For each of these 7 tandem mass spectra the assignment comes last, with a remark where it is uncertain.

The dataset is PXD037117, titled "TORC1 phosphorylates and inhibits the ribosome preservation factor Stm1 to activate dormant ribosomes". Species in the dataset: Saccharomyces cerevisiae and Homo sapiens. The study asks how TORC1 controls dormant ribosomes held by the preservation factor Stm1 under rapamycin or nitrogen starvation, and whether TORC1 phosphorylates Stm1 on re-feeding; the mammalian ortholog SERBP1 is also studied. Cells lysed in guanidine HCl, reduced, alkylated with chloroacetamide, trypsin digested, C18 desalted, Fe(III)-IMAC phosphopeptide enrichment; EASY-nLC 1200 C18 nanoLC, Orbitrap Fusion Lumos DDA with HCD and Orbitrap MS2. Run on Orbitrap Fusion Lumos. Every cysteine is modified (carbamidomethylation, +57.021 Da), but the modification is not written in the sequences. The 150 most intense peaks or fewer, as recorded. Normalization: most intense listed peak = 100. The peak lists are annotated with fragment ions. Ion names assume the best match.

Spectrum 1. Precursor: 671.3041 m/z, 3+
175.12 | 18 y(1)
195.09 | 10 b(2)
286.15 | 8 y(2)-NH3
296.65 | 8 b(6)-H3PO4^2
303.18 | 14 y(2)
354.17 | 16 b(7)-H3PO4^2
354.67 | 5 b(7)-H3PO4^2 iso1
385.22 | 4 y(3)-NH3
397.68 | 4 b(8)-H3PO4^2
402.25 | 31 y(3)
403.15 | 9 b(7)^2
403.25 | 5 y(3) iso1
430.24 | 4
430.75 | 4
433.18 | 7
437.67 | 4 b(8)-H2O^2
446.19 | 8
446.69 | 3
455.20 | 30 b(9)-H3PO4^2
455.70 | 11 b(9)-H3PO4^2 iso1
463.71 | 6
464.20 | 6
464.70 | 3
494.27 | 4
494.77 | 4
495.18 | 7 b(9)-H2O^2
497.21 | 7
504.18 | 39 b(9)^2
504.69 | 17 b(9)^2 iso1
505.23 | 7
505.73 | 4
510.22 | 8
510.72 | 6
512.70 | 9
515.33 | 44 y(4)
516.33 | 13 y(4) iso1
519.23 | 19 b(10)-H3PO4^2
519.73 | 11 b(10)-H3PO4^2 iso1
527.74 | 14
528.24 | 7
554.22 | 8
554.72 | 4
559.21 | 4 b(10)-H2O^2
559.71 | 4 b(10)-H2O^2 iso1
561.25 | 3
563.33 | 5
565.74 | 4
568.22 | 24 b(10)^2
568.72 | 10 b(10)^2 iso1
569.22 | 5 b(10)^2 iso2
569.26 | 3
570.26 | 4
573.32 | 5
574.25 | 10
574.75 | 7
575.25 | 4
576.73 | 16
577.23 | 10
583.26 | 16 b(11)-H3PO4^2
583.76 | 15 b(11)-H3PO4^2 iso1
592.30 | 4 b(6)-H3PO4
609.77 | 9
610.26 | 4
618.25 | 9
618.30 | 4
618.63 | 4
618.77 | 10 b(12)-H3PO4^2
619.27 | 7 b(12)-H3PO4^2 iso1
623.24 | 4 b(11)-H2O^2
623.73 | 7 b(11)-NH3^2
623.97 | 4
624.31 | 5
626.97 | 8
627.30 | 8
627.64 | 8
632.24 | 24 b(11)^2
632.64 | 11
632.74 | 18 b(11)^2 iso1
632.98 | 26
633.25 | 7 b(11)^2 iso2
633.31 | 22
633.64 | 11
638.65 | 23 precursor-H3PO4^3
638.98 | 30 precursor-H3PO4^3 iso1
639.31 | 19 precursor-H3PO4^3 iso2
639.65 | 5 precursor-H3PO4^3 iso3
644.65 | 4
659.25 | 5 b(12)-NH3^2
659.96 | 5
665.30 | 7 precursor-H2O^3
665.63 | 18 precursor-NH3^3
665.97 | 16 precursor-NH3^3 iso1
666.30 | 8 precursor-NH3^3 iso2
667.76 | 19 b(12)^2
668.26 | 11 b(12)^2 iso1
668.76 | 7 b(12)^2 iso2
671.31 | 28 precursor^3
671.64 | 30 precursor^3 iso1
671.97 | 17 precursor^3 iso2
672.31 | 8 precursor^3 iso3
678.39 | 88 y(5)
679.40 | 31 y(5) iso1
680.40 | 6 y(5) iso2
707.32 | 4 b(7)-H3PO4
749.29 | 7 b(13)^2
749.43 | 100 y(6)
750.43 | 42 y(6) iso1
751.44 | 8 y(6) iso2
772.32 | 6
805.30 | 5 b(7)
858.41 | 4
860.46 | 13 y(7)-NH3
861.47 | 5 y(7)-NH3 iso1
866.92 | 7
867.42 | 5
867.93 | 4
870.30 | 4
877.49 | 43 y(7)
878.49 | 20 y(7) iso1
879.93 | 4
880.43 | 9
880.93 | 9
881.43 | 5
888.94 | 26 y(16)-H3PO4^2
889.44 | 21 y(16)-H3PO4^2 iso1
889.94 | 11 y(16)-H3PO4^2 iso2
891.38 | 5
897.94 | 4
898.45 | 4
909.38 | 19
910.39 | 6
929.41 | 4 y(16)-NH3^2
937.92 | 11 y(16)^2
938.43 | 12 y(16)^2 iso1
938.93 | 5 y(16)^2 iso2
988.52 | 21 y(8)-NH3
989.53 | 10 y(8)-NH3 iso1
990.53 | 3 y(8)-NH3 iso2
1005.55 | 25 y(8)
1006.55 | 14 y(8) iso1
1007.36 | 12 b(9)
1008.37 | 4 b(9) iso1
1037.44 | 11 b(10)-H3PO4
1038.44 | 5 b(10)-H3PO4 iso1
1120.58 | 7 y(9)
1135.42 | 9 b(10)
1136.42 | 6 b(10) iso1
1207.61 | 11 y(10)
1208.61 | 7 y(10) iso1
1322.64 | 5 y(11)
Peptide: HGARTS(+79.97)DSDQQAYLVQR
P(correct): 55%
Close rivals: HGART(+79.97)SDSDQQAYLVQR (prob. 40%)
The fragments leave the site open.

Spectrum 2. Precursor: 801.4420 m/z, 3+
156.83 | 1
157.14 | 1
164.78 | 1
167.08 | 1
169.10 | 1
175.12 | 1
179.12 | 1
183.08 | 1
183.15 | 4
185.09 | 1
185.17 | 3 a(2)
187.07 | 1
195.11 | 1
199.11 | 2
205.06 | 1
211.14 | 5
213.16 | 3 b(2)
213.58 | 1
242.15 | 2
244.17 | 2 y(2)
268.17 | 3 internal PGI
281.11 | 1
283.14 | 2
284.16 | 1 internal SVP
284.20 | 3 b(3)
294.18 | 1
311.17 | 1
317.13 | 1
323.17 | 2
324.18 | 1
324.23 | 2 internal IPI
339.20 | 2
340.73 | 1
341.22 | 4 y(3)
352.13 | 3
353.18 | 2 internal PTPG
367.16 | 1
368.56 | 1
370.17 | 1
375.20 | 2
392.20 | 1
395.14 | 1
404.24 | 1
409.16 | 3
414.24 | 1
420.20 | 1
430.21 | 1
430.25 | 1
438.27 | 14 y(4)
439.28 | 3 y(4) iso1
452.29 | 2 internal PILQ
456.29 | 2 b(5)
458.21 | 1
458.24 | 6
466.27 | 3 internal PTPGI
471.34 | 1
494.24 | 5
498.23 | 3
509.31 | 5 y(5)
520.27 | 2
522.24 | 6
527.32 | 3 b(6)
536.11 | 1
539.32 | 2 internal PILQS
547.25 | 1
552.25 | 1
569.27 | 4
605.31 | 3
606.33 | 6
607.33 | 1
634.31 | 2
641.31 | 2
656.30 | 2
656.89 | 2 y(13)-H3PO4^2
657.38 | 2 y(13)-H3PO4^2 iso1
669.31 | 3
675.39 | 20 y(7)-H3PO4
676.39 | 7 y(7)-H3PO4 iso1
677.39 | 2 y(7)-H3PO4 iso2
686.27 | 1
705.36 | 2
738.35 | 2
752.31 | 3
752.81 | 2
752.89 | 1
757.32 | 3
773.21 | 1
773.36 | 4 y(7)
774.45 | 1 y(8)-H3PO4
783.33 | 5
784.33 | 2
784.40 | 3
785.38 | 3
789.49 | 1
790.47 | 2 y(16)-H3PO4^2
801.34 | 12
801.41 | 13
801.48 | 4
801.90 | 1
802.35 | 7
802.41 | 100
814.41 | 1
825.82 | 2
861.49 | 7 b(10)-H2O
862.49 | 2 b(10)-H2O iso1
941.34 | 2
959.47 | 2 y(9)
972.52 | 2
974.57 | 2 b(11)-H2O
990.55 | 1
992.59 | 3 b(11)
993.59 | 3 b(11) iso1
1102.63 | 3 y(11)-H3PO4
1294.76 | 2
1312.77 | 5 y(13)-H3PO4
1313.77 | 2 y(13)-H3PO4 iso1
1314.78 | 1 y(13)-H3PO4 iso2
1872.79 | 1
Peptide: VLAATAPTPGIPILQSVPS(+79.97)APPPK
P(correct): 99%

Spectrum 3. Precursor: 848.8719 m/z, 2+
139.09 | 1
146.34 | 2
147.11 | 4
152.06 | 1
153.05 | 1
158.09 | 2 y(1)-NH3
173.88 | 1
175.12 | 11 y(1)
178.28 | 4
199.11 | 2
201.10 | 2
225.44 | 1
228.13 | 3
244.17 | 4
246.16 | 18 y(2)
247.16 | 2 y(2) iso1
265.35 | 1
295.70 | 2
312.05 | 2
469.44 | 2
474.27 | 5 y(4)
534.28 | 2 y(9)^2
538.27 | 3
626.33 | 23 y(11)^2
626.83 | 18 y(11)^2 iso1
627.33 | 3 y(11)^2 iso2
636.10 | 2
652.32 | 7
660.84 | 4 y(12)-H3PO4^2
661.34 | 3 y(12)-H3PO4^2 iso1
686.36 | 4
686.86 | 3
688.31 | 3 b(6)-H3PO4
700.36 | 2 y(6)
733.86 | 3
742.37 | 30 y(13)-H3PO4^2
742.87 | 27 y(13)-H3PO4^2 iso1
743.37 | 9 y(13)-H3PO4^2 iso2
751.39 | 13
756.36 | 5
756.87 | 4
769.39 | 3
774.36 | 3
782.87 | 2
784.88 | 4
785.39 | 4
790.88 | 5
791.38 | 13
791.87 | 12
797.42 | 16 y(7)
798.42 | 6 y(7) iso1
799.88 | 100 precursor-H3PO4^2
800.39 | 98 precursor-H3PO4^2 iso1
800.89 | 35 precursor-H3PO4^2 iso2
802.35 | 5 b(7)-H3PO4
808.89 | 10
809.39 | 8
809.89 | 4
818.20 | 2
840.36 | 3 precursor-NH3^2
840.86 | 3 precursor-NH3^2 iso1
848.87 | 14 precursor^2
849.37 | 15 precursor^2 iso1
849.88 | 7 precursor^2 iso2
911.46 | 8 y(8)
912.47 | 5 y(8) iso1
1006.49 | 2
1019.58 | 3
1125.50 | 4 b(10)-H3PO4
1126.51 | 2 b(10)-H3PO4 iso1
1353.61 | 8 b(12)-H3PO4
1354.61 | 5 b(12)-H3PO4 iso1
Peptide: DYS(+79.97)PSRNPPEVEAR
P(correct): 95%

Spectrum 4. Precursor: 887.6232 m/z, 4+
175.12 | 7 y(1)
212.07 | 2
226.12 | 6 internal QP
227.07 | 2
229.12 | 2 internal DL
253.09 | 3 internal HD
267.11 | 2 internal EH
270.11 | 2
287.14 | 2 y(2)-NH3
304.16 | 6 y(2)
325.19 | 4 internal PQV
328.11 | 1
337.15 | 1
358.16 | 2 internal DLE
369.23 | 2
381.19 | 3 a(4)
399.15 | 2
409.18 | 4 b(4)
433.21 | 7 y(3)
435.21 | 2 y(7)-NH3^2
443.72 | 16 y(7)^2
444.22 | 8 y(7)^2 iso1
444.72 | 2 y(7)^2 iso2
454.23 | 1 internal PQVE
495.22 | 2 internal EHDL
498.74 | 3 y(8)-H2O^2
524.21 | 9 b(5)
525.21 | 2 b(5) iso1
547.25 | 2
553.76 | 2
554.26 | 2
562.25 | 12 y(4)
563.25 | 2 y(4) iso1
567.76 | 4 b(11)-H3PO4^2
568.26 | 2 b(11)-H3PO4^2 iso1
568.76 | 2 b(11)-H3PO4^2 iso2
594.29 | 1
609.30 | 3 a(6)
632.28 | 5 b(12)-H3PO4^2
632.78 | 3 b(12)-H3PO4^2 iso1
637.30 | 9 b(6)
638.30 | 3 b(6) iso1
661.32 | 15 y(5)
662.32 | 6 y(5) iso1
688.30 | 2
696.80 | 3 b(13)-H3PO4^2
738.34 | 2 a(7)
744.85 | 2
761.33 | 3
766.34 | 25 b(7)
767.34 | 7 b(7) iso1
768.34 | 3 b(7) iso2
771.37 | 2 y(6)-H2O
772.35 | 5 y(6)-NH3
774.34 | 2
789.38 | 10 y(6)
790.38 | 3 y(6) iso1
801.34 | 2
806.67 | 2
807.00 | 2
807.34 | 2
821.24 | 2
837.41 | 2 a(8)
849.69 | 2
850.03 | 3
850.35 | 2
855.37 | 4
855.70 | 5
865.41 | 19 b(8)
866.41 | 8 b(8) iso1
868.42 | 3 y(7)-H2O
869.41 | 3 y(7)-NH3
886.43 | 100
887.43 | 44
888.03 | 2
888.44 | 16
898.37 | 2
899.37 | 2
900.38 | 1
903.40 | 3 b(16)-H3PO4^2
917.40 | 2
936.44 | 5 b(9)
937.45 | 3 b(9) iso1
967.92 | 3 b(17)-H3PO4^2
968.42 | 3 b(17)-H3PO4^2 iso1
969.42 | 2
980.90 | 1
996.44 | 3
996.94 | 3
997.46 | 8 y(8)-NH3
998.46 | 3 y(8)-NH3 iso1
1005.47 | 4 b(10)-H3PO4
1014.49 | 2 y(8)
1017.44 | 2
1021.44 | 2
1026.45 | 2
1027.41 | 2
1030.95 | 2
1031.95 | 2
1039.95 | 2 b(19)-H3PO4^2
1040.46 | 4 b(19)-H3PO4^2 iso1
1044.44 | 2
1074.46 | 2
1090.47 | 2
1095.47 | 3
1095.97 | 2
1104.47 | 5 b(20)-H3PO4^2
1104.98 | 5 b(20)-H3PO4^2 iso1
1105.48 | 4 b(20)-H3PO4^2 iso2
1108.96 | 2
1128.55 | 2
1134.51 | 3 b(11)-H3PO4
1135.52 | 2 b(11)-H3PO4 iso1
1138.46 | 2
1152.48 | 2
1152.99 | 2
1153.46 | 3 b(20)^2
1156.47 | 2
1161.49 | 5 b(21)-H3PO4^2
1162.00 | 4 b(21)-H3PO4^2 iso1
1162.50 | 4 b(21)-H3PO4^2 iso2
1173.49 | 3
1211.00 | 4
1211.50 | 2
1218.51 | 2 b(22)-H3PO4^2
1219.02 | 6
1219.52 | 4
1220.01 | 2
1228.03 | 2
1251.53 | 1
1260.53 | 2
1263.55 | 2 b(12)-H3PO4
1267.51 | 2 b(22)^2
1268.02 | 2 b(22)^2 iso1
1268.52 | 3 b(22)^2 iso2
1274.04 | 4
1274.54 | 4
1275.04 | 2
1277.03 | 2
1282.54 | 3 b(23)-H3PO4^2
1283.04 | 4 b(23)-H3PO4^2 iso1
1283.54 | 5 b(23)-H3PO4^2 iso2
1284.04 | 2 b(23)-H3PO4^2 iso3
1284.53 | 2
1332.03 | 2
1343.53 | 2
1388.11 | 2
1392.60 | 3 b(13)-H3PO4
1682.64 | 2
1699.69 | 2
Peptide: AAEHDLEVAS(+79.97)EEEQEREGSENNQPQVEEER
P(correct): 99%

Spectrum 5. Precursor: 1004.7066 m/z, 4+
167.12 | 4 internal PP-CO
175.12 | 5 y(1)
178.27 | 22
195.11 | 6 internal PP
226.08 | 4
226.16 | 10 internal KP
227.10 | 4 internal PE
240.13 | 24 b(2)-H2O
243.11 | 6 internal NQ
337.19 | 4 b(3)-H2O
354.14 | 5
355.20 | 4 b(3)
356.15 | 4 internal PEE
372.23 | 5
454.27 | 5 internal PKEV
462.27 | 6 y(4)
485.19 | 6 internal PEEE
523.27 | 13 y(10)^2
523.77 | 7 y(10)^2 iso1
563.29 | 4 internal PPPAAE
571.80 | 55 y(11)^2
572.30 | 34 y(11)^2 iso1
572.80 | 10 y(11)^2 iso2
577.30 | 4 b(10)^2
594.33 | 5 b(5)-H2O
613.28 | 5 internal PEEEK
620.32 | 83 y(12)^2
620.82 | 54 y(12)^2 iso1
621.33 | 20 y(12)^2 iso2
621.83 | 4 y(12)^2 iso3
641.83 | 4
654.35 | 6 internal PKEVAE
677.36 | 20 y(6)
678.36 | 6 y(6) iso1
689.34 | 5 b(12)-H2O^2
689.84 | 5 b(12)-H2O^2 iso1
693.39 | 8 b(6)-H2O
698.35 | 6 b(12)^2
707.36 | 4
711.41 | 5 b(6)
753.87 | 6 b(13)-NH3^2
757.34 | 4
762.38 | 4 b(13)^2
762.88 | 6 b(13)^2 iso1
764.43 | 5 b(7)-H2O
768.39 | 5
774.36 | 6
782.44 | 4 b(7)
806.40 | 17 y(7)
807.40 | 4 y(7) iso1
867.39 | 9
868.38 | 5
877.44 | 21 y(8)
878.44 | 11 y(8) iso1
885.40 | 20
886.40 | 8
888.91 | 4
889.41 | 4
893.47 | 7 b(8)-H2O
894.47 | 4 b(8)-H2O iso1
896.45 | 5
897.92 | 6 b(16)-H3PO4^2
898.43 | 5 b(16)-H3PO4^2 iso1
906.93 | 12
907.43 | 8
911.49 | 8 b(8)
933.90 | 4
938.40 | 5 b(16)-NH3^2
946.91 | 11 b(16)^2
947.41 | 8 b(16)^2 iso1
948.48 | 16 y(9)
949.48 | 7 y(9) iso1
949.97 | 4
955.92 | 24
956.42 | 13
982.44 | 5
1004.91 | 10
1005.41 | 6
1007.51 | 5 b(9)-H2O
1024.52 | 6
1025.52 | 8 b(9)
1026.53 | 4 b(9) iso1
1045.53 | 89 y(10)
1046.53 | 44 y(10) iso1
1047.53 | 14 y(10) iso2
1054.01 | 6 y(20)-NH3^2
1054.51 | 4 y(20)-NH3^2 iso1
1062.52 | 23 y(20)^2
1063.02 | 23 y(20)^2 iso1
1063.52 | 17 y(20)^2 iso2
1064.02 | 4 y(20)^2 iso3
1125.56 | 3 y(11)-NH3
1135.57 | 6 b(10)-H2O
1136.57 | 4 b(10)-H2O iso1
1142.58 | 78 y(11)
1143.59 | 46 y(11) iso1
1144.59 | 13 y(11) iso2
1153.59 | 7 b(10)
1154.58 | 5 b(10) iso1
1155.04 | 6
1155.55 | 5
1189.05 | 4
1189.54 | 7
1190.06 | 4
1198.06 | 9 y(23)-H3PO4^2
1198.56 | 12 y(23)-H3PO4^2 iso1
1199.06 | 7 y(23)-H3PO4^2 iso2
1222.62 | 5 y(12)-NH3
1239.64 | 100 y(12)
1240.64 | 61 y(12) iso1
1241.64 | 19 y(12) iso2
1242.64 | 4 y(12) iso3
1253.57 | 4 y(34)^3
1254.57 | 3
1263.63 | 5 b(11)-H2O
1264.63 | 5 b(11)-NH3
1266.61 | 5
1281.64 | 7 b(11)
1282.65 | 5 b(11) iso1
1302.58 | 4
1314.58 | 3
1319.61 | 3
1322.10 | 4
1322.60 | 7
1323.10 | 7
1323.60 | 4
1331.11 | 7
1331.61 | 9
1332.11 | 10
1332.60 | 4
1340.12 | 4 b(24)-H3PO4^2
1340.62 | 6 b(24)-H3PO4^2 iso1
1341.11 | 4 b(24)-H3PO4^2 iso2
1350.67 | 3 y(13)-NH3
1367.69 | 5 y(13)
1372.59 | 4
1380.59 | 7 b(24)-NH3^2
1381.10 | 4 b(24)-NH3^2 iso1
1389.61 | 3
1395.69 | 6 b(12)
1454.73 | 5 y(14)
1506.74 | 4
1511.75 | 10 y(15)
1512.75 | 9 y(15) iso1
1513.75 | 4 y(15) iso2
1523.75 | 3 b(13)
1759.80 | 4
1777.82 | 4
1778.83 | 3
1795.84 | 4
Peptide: EKPKEVAENQQNQSS(+79.97)DPEEEKGSQPPPAAESQSSLR
P(correct): 55%
Close rivals: EKPKEVAENQQNQS(+79.97)SDPEEEKGSQPPPAAESQSSLR (prob. 40%)
The fragments leave the site open.

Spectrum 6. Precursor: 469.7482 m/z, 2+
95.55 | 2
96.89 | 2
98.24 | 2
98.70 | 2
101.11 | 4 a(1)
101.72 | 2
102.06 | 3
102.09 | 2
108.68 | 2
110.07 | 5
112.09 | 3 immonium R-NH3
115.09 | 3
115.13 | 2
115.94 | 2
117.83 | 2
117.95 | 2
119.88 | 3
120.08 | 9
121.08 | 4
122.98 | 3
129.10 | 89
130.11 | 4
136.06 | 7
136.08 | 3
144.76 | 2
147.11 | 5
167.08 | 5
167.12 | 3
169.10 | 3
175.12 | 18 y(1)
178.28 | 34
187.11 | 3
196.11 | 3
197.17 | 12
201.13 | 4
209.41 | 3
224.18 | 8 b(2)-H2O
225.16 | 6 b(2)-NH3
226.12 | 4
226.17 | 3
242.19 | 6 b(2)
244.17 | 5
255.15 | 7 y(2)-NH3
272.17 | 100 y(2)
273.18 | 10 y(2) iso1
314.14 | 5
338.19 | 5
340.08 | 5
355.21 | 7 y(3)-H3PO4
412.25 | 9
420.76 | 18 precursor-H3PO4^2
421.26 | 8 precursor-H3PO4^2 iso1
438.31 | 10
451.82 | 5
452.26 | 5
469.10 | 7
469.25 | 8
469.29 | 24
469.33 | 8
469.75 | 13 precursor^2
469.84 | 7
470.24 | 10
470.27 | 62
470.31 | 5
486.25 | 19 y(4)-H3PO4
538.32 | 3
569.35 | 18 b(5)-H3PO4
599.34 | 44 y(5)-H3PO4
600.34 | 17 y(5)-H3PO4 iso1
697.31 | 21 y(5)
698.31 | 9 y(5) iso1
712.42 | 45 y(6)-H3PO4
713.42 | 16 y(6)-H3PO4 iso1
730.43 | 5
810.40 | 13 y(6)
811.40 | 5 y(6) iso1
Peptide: KLLMT(+79.97)PR
P(correct): 99%

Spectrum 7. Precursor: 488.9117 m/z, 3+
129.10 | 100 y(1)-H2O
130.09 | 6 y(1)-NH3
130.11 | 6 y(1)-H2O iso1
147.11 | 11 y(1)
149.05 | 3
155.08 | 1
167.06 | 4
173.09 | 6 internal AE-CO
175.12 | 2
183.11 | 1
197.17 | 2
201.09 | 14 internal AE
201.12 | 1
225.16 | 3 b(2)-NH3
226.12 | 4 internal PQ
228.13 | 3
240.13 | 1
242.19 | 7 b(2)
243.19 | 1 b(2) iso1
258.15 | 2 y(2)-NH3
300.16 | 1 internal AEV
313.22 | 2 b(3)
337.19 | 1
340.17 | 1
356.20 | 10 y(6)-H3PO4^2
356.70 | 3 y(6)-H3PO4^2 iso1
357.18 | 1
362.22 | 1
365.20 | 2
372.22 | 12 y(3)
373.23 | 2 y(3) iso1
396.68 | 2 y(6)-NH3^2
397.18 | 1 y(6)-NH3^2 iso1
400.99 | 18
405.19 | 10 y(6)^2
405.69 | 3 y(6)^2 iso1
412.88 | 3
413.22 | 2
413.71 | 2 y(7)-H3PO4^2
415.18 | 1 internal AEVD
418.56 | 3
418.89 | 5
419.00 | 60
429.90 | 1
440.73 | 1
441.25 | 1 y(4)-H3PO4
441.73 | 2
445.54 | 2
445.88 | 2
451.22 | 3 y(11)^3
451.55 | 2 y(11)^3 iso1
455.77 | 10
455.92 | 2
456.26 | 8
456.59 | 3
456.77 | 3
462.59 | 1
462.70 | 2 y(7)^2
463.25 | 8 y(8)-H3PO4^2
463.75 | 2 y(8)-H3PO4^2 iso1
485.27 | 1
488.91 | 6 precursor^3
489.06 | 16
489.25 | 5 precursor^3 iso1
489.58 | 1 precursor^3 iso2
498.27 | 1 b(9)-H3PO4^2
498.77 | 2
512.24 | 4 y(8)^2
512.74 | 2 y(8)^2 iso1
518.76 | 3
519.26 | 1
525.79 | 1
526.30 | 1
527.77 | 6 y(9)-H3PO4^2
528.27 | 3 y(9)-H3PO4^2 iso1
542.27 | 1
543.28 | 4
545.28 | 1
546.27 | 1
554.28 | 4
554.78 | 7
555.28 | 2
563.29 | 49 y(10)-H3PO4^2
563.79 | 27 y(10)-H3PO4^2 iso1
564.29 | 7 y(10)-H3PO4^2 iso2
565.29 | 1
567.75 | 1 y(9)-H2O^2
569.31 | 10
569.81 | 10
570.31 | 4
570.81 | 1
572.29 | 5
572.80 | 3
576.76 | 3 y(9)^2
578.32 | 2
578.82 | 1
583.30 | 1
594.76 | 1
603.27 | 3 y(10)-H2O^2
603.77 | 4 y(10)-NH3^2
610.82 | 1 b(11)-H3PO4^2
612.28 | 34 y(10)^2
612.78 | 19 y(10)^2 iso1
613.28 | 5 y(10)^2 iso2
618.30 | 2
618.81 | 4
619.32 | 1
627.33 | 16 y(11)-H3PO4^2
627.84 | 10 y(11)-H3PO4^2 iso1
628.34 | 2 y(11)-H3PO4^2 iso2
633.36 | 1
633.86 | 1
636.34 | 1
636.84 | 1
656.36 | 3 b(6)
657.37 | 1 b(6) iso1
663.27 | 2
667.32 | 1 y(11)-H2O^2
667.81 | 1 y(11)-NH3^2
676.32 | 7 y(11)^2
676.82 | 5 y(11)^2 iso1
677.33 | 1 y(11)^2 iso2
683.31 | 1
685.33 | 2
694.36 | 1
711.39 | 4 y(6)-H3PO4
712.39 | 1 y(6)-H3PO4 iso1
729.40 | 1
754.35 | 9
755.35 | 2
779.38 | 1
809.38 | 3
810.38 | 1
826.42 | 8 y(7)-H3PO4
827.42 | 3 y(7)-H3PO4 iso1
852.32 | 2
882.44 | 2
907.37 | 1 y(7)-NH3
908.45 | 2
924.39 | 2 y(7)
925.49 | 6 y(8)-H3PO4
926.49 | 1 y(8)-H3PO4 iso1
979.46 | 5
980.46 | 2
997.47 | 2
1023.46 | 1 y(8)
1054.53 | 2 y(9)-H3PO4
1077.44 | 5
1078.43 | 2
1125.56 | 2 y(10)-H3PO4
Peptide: LKAEVDNRS(+79.97)PQK
P(correct): 99%